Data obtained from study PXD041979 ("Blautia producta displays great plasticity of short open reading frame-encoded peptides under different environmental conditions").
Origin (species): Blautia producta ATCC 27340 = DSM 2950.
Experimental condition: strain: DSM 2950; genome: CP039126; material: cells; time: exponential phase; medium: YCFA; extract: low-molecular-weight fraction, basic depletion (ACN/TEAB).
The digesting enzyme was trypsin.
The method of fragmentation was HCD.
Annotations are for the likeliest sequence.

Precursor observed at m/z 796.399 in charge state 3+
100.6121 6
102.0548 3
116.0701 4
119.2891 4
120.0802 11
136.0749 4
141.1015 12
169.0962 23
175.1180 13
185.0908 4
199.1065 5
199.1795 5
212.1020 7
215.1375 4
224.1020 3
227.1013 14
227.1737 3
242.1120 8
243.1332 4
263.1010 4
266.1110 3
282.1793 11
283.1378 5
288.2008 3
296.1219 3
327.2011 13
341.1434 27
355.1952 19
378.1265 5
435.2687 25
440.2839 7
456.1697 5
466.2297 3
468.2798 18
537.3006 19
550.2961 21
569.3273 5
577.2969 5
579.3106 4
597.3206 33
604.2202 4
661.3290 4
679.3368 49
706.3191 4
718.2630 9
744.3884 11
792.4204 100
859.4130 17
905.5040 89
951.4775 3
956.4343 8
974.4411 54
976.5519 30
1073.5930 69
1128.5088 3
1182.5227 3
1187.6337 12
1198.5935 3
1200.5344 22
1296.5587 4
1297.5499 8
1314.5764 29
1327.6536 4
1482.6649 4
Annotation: [(175.1180, "y1"), (288.2008, "y2"), (435.2687, "y3"), (550.2961, "y4"), (679.3368, "y5"), (792.4204, "y6"), (905.5040, "y7"), (1073.5930, "y9"), (537.3006, "y9++"), (1187.6337, "y10"), (185.0908, "b2"), (242.1120, "b3"), (355.1952, "b4"), (468.2798, "b5"), (597.3206, "b6"), (744.3884, "b7"), (859.4130, "b8"), (974.4411, "b9"), (1200.5344, "b11"), (1314.5764, "b12"), (1482.6649, "b14"), (661.3290, "y5-H2O"), (224.1020, "b3-H2O"), (579.3106, "b6-H2O"), (956.4343, "b9-H2O"), (1182.5227, "b11-H2O"), (1296.5587, "b12-H2O"), (1297.5499, "b12-NH3"), (327.2011, "a4"), (440.2839, "a5"), (569.3273, "a6"), (141.1015, "PA-CO internal"), (169.0962, "PA internal"), (199.1065, "PE-CO internal"), (199.1795, "LL-CO internal"), (212.1020, "NP internal"), (215.1375, "LE-CO internal"), (227.1013, "PE internal"), (227.1737, "LL internal"), (243.1332, "LE internal"), (263.1010, "FD internal"), (282.1793, "PAI internal"), (283.1378, "NPA internal"), (341.1434, "PEN internal"), (378.1265, "FDD internal"), (456.1697, "DPEN internal"), (102.0548, "imm E"), (120.0802, "imm F")]
Proposed peptide: PSGLLEFDDPENPAIIEDFIR (high, 99%)
PTMs: none
Formula: C108H163N25O36
Theoretical neutral mass: 2386.1693 Da
Protein: Disulfide reductase (GXM18_18295, A0ABX6JEQ8)
Location: 157-177
Neutral mass: 2386.175 Da
Order not fixed by the main ion series: P1-S2, P10-E11, P13-A14